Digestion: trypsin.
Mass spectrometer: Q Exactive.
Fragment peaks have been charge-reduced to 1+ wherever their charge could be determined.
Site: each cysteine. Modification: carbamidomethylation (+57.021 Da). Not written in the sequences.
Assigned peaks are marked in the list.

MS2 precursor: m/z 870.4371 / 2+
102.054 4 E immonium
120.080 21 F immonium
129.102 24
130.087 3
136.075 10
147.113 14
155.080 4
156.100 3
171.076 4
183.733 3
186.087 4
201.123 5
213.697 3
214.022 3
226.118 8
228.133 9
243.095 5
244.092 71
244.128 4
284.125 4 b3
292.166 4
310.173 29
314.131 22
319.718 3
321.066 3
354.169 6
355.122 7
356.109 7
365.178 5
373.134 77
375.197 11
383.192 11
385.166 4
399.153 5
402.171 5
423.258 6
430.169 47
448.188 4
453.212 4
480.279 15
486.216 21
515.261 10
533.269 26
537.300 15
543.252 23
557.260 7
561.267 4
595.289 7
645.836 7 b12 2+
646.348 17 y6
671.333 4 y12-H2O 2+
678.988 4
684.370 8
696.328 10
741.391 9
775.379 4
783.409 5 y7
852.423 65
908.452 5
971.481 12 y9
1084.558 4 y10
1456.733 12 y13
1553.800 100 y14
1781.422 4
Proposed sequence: GEPPQFLSTHPVSSTR
ID confidence: 90%
Runners-up: -
Mods: none
Precursor mass error: -2.4 ppm
Matched intensity: 22%
Bonds covered: 7 of 15
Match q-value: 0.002
Measured neutral mass: 1738.860 Da
Stretches of unproven order: G1-E2, P4-F6, S8-T9, P11-V12, S13-R16